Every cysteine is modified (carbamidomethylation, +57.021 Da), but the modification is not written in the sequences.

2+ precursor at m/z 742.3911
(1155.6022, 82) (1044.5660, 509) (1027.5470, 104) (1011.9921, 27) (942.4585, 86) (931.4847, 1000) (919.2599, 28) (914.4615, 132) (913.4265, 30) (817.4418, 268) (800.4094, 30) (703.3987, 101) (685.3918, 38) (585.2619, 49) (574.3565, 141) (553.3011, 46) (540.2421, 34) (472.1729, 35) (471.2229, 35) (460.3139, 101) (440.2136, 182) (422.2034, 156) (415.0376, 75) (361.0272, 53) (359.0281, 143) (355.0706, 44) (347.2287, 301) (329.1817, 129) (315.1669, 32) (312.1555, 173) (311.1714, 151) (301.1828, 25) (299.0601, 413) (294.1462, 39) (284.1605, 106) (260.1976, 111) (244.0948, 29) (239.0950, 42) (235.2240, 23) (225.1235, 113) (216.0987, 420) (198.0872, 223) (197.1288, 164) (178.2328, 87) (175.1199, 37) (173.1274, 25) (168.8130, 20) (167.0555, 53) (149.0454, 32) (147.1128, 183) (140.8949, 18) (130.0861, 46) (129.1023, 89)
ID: [Gln->pyro-Glu]-QISQLNNENLSLK
Estimated probability: 99%
Other contenders: none found
Elemental formula: C63H106N18O23 | Calculated mass: 1482.7678 Da | Precursor mass error: -0.1 ppm | Intensity explained: 79% | Bonds covered: 11 of 12 | Precursor neutral mass: 1482.768 Da | Order not fixed by the main ion series: Q1-I2
Assigned peaks:
129.1023 → y1-H2O
130.0861 → y1-NH3
147.1128 → y1
197.1288 → a2
198.0872 → int. SQ-H2O
216.0987 → int. SQ
225.1235 → b2
244.0948 → int. NE
260.1976 → y2
284.1605 → a3
294.1462 → b3-H2O
311.1714 → int. ISQ-H2O
312.1555 → b3
315.1669 → int. NLS
329.1817 → int. ISQ
347.2287 → y3
422.2034 → b4-H2O
440.2136 → b4
460.3139 → y4
471.2229 → int. LNNE
553.3011 → b5
574.3565 → y5
685.3918 → y6-H2O
703.3987 → y6
800.4094 → y7-NH3
817.4418 → y7
914.4615 → y8-NH3
931.4847 → y8
1027.5470 → y9-NH3
1044.5660 → y9
1155.6022 → y10-NH3

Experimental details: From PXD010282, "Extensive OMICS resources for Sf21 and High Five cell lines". Species listed for the study: Spodoptera frugiperda and Trichoplusia ni. The sample: strain: High Five; material: cells; extract: tryptic peptides, high pH reversed-phase prefractionated; method: MaxQuant Andromeda peak list, HCD FTMS. The proteins were cleaved with trypsin. Fragment peaks have been charge-reduced to 1+ wherever their charge could be determined.